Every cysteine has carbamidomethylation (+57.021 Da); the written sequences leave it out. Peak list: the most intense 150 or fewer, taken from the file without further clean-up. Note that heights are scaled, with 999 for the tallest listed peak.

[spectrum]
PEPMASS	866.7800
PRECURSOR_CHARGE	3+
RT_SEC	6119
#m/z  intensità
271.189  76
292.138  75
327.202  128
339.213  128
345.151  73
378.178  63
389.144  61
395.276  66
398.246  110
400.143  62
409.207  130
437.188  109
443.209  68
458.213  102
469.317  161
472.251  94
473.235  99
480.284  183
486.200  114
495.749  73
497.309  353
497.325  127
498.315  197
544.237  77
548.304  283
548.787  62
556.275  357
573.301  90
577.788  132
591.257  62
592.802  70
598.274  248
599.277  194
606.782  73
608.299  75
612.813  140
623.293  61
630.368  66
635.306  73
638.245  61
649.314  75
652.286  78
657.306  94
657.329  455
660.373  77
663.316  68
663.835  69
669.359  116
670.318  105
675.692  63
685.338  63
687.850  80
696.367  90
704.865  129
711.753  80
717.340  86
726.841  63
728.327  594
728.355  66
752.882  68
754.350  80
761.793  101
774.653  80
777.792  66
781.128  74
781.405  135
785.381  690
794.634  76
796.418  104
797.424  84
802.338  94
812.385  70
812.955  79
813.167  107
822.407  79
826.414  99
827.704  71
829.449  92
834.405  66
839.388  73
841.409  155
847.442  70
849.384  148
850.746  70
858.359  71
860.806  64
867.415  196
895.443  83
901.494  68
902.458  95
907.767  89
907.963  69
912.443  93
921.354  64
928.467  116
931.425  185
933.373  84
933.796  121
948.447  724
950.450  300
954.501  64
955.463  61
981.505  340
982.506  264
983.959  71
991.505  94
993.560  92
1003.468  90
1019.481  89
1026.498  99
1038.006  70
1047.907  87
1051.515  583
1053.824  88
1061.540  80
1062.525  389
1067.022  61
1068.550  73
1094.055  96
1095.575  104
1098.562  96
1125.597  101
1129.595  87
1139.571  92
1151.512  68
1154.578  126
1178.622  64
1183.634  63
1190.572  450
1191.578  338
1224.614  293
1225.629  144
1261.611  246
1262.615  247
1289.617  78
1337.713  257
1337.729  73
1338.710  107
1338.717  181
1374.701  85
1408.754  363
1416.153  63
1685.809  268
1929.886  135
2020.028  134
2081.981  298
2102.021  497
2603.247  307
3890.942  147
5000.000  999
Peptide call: AVVNLPSDWIEIAELYQTFFDK
Confidence: very high
Alternative assignments: none found
Modified residues: none
Molecular formula: C123H180N26O36
Observed mass: 2597.318 Da
Order not shown by the fragments: A1-L5, P6-D8, W9-I10, F20-K22
Fragment assignments: 409.21 y3, 556.28 y4, 657.33 y5, 785.38 y6, 948.45 y7, 1061.54 y8, 1190.57 y9, 1261.61 y10, 1374.70 y11, 687.85 y11++, 2102.02 y17, 1051.52 y17++, 497.31 b5, 796.42 b8, 1095.58 b10, 1224.61 b11, 1337.71 b12, 1408.75 b13, 931.43 y7-NH3, 950.45 y15-H2O++, 480.28 b5-NH3, 469.32 a5, 327.20 internal VNL, 389.14 internal SDW, 486.20 internal PSDW, 544.24 internal DWIE, 728.33 internal PSDWIE, 498.32 b5 iso1, 797.42 b8 iso1, 1191.58 y9 iso1, 1262.62 y10 iso1, 1338.71 b12 iso1, 1338.72 b12 iso1

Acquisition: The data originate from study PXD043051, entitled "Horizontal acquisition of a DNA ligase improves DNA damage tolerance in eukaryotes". Sampled organism(s): Adineta vaga. Sample details: material: whole animal soluble protein extract. The peptides come from proteins digested with trypsin. Data acquired on timsTOF Pro.